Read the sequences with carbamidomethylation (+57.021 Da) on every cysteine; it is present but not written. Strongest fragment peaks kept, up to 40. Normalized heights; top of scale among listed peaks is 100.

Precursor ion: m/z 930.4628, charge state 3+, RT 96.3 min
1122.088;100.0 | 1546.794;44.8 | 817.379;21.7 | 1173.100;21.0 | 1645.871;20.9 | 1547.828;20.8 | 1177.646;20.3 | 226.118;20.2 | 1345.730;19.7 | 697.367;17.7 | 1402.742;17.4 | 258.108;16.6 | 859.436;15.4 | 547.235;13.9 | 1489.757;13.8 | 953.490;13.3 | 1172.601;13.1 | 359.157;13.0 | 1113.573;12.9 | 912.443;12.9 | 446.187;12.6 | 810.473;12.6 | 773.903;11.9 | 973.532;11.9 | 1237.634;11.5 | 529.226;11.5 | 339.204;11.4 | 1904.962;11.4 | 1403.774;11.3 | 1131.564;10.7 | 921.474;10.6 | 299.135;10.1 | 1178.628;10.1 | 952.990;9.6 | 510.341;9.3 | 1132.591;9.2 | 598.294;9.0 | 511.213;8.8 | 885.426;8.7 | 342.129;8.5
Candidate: STQETPQICVVGSGPAGFYTAQHLLK [very likely]
Elemental formula: C123H193N33O39S
Calculated monoisotopic mass: 2788.3854 Da
Matched intensity: 76%
Backbone bonds with an ion: 12 of 25
From protein: NADPH:adrenodoxin oxidoreductase, mitochondrial (Fdxr, A0A8C2LAK7)
Protein positions: 35-60
Measured neutral mass: 2788.367 Da
Termini: one end was not made by the enzyme
Residues whose order the peaks leave open: S1-E4, P6-I8, C9-V10, P15-A16, G17-F18, T20-Q22, H23-K26
Interpreted peaks: 1122.088 y21^2+, 1546.794 y15, 1173.100 y22^2+ M+1, 1645.871 y16, 1177.646 y10, 226.118 internal PQ, 1345.730 y12, 697.367 internal PQICVV, 1402.742 y13, 258.108 internal QE, 547.235 b5, 1489.757 y14, 953.490 y18^2+ M+1, 1172.601 y22^2+, 359.157 internal TQE, 1113.573 y21-NH3^2+, 446.187 b4, 810.473 y7, 773.903 y15^2+, 973.532 y8, 529.226 b5-H2O, 339.204 internal PQI, 1904.962 y18, 299.135 b3-H2O, 952.990 y18^2+, 510.341 y4, 885.426 b8

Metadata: Organism: Cricetulus griseus. Sample details: strain: CHO-K1 (monoclonal antibody producing); material: cells; medium: SFM-II; treatment: temperature shift to 31 °C. Proteins were digested with trypsin. Note that the data were acquired on Orbitrap Eclipse with HCD fragmentation.